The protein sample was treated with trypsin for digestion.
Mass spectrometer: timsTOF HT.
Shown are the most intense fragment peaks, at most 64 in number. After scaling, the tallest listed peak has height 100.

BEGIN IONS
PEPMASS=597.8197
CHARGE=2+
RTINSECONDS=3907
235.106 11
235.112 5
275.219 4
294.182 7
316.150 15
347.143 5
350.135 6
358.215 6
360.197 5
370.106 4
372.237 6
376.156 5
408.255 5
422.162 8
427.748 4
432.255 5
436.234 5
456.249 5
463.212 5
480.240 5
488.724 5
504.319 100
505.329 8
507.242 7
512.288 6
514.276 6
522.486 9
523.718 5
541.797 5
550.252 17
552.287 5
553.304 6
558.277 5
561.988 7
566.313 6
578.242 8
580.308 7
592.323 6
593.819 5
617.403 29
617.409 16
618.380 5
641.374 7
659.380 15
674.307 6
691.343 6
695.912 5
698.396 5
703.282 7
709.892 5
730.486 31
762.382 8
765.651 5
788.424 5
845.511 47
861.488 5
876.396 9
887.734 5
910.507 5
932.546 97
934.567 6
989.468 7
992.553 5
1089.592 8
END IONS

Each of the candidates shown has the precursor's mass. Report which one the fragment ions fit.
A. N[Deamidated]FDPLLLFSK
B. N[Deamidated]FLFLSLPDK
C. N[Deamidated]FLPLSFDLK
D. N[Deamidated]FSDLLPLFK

N[Deamidated]FSDLLPLFK, labeled D. The matched b and y ions number 1 for A, 1 for B, 1 for C and 8 for D.

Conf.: very likely, 85%
Labelled peaks: 235.11 a2, 294.18 y2, 316.15 int(SDL), 350.14 b3, 358.22 int(PLF), 504.32 y4, 550.25 a5, 578.24 b5, 617.40 y5, 674.31 b6-NH3, 730.49 y6, 845.51 y7, 932.55 y8